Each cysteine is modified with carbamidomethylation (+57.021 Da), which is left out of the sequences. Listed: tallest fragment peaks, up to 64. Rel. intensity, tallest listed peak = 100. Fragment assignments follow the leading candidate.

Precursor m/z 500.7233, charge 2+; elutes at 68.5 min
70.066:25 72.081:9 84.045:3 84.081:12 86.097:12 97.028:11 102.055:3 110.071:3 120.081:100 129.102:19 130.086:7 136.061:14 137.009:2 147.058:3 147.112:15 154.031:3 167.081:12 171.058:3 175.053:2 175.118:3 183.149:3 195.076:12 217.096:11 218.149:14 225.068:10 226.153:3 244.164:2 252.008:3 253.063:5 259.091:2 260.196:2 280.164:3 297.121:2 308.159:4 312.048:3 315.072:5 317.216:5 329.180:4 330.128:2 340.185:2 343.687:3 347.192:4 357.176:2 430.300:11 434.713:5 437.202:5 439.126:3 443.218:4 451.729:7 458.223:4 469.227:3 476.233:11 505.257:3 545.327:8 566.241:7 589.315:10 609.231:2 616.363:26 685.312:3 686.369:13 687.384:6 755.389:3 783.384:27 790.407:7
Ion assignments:
70.066,imm(P)
84.045,imm(E-H2O)
84.081,imm(K-NH3)
86.097,imm(L/I)
102.055,imm(E)
120.081,imm(F)
129.102,y1-H2O
130.086,y1-NH3
147.112,y1
217.096,b2-H3PO4
218.149,y2
259.091,internal EE
315.072,b2
329.180,y3-H2O
330.128,internal EEA
340.185,internal PIE
343.687,y6++
347.192,y3
451.729,p-H3PO4++
458.223,y4-H2O
469.227,internal PIEE
476.233,y4
589.315,y5
685.312,b6-H3PO4
686.369,y6
755.389,y7-H3PO4
Candidates, best first:
1. FS[Phospho]PIEEAK - very strong, 99%
Mods: phosphorylation on S2; Theoretical neutral mass: 999.4314 Da; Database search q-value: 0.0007; Neutral mass: 999.432 Da; Order taken from the database: F1-S2

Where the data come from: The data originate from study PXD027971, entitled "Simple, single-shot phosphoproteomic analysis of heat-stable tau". Species in the dataset: Macaca mulatta and Rattus norvegicus. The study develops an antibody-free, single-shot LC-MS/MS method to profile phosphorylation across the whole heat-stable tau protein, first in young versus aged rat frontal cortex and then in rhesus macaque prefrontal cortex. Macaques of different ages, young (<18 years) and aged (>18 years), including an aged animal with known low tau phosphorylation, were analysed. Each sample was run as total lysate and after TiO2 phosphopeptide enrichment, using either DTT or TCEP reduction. Protease used: trypsin. Acquisition was done on Q Exactive.